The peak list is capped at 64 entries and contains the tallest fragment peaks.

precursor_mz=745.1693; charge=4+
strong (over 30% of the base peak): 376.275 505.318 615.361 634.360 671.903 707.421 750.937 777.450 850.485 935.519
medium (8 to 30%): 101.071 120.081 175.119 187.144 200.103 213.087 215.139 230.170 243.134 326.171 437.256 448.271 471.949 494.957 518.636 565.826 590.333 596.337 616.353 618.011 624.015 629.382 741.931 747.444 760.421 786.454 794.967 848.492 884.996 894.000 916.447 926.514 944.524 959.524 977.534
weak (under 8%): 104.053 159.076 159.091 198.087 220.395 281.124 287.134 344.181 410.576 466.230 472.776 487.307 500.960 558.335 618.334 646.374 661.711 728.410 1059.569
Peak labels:
- y1, 376.275
- y2, 505.318
- y3, 634.360
- y4, 747.444
- y5, 848.492
- y6, 977.534
- y8^2+, 596.337
- b6^2+, 565.826
- b7^2+, 615.361
- b8^2+, 671.903
- b9^2+, 707.421
- b10^2+, 750.937
- b11^2+, 786.454
- b12^2+, 850.485
- b13^2+, 894.000
- b14^2+, 944.524
- y2-18, 487.307
- y3-18, 616.353
- y6-18, 959.524
- b10-18^2+, 741.931
- b11-18^2+, 777.450
- b13-18^2+, 884.996
- b14-18^2+, 935.519
- int(AS), 159.076
- int(TI-28), 187.144
- int(AQ), 200.103
- int(TI), 215.139
- int(IE), 243.134
- int(SAQ), 287.134
- int(TIE-18), 326.171
- int(TIE), 344.181
- imm Q, 101.071
- whole tag, 230.170
Best match: [+229.1629]-SK[+229.1629]TPEEVIASAQSTIETLEEK[+229.1629]
How sure: 0.99
Not ruled out: none
Precursor mass error: +0.2 ppm
Cleavages seen: 15 of 20
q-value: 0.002
Stretches of unproven order: S1-E6

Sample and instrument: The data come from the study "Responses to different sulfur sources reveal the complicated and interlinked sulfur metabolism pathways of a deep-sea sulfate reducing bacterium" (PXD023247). The biological material was derived from Oceanidesulfovibrio marinus. Conditions of this sample: run type: fraction series; strain: CS1; material: cells. Proteolytic enzyme: trypsin. The spectra come from Q Exactive Plus, and fragmentation was by HCD.